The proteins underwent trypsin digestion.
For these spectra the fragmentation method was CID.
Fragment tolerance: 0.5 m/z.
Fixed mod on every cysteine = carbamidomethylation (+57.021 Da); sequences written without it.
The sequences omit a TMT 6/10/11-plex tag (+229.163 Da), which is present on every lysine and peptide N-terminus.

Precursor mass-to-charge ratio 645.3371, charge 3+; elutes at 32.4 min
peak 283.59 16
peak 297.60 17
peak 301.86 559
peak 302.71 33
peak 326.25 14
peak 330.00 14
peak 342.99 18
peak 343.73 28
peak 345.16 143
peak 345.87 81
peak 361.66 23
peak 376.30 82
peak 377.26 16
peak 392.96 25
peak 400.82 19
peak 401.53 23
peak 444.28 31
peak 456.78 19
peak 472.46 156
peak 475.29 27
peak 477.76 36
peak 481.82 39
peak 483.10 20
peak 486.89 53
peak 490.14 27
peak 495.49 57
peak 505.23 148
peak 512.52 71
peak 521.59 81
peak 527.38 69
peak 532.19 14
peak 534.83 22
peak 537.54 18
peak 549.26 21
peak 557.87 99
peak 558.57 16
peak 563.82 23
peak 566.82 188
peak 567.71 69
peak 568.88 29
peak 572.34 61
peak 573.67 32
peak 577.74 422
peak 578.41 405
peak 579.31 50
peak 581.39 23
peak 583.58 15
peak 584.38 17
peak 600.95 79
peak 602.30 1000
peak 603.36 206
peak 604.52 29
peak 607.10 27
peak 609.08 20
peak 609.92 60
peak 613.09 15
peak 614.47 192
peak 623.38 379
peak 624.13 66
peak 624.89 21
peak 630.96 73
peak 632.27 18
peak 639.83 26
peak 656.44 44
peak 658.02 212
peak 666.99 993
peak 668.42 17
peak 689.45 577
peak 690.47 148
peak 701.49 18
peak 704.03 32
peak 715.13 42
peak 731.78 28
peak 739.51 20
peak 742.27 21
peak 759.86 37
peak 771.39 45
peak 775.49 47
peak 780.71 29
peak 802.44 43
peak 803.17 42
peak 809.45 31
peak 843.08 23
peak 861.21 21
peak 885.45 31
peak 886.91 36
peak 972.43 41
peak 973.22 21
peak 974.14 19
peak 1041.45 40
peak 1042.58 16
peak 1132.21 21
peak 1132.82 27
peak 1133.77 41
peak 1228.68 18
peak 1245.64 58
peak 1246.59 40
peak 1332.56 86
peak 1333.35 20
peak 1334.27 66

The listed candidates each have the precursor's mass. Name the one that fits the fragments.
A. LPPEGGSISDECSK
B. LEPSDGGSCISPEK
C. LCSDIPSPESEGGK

B. Totals of matched b and y ions: 7 for A, 21 for B and 5 for C.

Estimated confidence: confident
Annotation:
301.86	y3++
345.16	y4++
376.30	y1
377.26	y1 13C
444.28	a2
472.46	b2
505.23	y2
557.87	b9-H2O++
566.82	b9++
602.30	y3
603.36	y3 13C
614.47	b10-H2O++
623.38	b10++
656.44	b4
658.02	b11-H2O++
666.99	b11++
689.45	y4
690.47	y4 13C
771.39	b5
802.44	y5
885.45	b7
972.43	b8
1245.64	b10
1246.59	b10 13C
1332.56	b11